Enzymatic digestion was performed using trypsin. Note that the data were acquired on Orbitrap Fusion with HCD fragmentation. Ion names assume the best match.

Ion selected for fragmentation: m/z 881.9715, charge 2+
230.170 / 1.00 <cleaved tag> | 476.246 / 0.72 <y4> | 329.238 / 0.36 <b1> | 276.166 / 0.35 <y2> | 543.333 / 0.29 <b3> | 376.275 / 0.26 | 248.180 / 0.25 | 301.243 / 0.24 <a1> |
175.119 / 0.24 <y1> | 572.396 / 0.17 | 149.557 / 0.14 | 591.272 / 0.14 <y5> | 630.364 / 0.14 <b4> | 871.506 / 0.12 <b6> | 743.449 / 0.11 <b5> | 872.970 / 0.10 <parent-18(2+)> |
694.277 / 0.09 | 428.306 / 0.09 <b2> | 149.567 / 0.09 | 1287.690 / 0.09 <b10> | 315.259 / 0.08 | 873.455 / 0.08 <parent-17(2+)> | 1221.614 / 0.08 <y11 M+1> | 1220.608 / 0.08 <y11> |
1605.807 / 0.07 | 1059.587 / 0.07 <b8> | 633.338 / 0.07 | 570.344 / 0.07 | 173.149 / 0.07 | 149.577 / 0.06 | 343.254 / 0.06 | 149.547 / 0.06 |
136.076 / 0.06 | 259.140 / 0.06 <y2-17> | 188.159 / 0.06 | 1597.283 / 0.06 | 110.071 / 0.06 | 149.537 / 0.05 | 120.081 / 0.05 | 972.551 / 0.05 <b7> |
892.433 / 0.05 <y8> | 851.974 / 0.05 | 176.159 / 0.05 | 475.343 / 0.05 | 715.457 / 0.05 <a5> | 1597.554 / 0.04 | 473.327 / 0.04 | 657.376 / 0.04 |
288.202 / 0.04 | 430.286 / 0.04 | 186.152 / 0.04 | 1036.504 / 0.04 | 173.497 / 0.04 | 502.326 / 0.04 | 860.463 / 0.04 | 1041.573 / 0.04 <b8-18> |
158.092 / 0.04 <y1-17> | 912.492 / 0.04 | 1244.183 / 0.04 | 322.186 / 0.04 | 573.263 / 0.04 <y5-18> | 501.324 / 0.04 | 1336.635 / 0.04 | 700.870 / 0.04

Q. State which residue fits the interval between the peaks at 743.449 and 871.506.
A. Difference 128.057, in line with glutamine (Q) (residue mass 128.059).

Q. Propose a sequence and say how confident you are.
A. (tmt)-VVDSLQTSLDAETR - very strong, 99%

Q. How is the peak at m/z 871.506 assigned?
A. m/z: 871.506 | Ion: b6 | Description: the first 6 residues (VVDSLQ), charge 1+

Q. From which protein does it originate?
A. Myosin-7 (MYH7, P79293), residues 1593 to 1606; it is shared, with other genes numbering 17.

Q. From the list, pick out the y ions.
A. y1, y2, y4, y5, y8 and y11.

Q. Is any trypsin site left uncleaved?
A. None present.